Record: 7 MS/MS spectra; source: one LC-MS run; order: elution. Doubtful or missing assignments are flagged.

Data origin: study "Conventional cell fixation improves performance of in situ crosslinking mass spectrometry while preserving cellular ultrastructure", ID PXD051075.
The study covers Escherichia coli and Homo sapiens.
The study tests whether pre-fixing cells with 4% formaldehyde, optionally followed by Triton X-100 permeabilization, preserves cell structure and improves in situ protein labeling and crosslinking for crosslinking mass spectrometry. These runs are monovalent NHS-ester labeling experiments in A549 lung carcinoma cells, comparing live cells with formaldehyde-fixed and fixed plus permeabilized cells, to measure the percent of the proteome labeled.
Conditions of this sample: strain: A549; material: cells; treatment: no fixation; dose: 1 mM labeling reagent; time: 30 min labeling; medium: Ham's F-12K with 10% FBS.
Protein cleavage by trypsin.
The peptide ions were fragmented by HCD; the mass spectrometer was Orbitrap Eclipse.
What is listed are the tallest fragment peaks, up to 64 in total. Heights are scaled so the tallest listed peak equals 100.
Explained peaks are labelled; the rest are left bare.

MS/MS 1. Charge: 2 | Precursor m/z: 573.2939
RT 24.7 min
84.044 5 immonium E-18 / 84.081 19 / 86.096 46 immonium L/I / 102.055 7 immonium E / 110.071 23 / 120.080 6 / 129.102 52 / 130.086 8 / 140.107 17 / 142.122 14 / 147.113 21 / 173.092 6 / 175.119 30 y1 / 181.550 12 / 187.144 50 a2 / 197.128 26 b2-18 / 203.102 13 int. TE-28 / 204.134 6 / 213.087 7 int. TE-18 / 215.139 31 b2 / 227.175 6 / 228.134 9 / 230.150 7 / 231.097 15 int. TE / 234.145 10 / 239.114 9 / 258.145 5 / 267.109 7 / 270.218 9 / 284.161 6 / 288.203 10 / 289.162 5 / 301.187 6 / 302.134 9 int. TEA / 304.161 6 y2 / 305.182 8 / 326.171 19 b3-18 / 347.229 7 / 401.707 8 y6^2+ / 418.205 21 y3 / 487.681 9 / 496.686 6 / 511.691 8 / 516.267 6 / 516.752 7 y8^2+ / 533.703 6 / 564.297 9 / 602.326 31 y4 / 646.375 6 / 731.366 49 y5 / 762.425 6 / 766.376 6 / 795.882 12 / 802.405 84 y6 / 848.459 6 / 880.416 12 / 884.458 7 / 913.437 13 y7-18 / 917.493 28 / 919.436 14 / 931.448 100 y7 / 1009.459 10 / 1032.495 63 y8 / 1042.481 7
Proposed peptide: ITEAEK[Propionyl]NER - 90%
Elemental formula: C47H80N14O19
Calculated mass: 1144.5724 Da
Precursor error: +0.7 ppm
Measured neutral mass: 1144.573 Da

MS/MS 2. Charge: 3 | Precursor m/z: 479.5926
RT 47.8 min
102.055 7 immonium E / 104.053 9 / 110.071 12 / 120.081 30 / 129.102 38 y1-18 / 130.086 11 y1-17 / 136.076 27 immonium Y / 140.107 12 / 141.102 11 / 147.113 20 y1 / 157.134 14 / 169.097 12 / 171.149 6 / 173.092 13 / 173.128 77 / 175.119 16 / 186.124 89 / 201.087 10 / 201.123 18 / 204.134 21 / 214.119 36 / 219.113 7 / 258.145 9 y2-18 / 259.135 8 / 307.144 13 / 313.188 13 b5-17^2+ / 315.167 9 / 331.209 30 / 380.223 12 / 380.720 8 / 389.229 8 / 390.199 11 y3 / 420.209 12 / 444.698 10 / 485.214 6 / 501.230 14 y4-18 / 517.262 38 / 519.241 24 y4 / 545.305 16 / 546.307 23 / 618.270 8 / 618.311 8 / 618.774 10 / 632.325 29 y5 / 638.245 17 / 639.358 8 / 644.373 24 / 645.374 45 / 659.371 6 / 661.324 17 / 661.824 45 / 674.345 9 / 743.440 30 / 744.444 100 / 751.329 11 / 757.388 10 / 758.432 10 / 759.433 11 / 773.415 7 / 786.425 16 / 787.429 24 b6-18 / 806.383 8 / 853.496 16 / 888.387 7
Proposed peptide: LKK[Propionyl]DTYIENEK - 20% or LK[Propionyl]KDTYIENEK - 15%
Localization is not certain.
Measured neutral mass: 1435.756 Da

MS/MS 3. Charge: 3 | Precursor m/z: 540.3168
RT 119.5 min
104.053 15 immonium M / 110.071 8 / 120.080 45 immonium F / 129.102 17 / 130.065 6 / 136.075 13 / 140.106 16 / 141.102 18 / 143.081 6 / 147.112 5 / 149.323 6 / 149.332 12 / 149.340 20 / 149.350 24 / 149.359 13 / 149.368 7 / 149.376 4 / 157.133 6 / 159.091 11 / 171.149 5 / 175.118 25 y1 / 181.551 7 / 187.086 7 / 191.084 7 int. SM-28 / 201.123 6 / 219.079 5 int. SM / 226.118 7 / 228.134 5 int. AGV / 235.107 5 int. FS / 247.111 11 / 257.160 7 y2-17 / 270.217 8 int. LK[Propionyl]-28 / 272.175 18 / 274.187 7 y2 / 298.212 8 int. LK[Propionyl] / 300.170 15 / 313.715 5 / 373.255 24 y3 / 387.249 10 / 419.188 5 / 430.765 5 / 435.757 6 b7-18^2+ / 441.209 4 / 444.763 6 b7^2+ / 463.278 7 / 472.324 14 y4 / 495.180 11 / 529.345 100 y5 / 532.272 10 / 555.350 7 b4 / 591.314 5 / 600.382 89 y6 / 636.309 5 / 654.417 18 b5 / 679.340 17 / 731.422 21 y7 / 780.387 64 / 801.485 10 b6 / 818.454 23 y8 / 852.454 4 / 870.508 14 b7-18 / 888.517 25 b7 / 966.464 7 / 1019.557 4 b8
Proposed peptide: KLK[Propionyl]EVFSMAGVVVR - 45% or K[Propionyl]LKEVFSMAGVVVR - 40%
Localization is not certain.
Measured neutral mass: 1617.929 Da

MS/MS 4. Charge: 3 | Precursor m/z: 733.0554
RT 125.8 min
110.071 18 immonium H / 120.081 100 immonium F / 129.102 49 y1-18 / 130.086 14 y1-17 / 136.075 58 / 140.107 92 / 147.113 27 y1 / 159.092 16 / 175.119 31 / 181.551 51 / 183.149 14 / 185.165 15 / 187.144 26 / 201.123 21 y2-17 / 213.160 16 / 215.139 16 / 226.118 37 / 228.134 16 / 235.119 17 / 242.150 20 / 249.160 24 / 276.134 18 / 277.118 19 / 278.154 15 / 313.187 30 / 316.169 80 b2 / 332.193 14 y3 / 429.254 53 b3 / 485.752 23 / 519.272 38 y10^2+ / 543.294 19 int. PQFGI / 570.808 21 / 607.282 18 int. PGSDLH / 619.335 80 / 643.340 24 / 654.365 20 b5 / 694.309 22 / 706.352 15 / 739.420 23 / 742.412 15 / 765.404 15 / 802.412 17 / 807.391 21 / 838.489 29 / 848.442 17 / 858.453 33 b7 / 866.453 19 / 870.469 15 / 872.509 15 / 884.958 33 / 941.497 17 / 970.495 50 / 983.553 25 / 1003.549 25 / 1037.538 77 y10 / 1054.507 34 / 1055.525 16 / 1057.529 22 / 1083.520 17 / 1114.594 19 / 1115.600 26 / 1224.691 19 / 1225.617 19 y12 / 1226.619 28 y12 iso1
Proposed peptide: MK[Propionyl]LPQFGISTPGSDLHVNAK as its M+1 isotope - 40%
Measured neutral mass: 2196.144 Da (M+1 peak)

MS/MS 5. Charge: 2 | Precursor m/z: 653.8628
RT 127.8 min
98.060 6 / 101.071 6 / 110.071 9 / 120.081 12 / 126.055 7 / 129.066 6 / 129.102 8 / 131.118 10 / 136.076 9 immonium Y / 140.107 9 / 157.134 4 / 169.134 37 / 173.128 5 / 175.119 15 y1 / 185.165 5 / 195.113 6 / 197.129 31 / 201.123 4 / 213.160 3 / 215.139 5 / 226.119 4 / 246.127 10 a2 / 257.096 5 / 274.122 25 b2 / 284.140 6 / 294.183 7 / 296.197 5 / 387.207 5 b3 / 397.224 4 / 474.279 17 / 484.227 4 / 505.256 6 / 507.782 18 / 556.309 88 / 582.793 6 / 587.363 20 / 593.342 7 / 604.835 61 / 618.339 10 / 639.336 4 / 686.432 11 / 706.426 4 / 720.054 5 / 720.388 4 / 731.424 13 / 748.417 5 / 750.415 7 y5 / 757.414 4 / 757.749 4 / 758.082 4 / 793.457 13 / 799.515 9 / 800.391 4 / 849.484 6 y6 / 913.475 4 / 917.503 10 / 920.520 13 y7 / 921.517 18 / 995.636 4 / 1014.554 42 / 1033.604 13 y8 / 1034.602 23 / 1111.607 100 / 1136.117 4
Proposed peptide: LC[Carbamidomethyl]LAVK[Propionyl]DYIR - 40%
Measured neutral mass: 1305.711 Da

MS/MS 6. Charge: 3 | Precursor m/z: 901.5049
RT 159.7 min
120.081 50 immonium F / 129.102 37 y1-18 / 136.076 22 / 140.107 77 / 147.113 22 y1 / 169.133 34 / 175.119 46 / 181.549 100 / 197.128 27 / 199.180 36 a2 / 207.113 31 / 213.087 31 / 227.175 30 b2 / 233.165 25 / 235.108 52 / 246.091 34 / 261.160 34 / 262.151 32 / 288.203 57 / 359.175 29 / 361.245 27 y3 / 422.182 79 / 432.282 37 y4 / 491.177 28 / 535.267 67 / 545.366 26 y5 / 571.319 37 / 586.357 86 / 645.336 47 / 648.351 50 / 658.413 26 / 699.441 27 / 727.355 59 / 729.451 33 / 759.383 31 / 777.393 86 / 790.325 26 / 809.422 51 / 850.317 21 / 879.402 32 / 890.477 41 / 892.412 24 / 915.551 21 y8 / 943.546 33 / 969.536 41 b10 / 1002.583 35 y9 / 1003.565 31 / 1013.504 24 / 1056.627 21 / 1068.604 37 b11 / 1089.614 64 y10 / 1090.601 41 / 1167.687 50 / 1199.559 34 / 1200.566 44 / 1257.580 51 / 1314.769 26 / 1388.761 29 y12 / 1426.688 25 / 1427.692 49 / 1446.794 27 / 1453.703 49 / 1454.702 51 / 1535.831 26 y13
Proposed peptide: ILTGGADKNVVVFDK[Propionyl]SSEQILATLK - 90%
Elemental formula: C121H204N30O39
Calculated mass: 2701.4902 Da
Precursor error: +1.0 ppm
Measured neutral mass: 2701.493 Da

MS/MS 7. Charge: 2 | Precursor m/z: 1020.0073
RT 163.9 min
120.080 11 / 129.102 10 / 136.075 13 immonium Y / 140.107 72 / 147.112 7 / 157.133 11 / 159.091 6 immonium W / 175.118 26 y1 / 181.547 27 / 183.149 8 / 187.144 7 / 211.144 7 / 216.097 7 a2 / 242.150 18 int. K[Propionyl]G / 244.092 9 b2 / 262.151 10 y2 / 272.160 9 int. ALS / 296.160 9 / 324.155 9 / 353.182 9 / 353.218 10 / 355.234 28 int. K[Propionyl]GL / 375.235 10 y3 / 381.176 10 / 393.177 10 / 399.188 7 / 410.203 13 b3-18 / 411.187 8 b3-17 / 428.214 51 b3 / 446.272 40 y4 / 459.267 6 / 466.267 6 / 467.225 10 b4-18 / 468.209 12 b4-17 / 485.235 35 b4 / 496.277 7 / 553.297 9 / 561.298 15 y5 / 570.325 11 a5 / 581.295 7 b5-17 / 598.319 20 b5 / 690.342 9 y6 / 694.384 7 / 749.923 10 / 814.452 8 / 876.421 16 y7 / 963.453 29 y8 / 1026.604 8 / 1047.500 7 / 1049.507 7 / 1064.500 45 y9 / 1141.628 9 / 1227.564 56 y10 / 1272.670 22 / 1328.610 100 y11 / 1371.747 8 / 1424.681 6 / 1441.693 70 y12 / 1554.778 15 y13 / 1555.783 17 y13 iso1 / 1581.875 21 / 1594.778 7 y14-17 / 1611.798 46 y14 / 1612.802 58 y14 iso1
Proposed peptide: NEK[Propionyl]GLLTYTSWEDALSR - 90%
Elemental formula: C90H139N23O31
Calculated mass: 2038.0007 Da
Precursor error: -0.3 ppm
Measured neutral mass: 2038.000 Da